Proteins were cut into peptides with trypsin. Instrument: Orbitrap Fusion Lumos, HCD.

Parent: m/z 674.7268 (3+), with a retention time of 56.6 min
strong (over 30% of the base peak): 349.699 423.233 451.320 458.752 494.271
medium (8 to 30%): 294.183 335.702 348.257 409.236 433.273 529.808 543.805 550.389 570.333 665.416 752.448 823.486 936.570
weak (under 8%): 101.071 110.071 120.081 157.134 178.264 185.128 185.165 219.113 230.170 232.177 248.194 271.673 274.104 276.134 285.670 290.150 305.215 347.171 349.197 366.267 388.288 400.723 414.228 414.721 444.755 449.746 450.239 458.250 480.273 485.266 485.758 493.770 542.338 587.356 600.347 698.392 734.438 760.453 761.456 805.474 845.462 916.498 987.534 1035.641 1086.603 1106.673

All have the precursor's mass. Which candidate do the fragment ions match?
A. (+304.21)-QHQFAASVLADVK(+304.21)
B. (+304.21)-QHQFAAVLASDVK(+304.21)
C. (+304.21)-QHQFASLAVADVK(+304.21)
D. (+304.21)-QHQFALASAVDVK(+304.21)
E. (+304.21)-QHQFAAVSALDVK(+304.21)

B ((+304.21)-QHQFAAVLASDVK(+304.21)). Per candidate, the matched b and y ions number 16 for A, 22 for B, 13 for C, 13 for D and 19 for E.

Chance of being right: 0.99
Ion assignments: immonium Q = 101.071; immonium H = 110.071; immonium F = 120.081; internal-LA-CO = 157.134; internal-LA = 185.128; internal-FA = 219.113; internal-ASD = 274.104; internal-QF = 276.134; b(2)²⁺ = 285.670; internal-FAA = 290.150; whole tag = 305.215; internal-QFA = 347.171; b(3)²⁺ = 349.699; b(4)-H2O²⁺ = 414.228; b(4)-NH3²⁺ = 414.721; b(4)²⁺ = 423.233; b(1) = 433.273; b(5)-H2O²⁺ = 449.746; b(5)-NH3²⁺ = 450.239; y(1) = 451.320; b(5)²⁺ = 458.752; b(6)-H2O²⁺ = 485.266; b(6)-NH3²⁺ = 485.758; b(6)²⁺ = 494.271; a(2) = 542.338; b(7)²⁺ = 543.805; y(2) = 550.389; b(2) = 570.333; b(8)²⁺ = 600.347; y(3) = 665.416; b(3) = 698.392; y(4)-H2O = 734.438; y(4) = 752.448; y(5)-H2O = 805.474; y(5) = 823.486; b(4) = 845.462; b(5) = 916.498; y(6) = 936.570; b(6) = 987.534; y(7) = 1035.641; b(7) = 1086.603; y(8) = 1106.673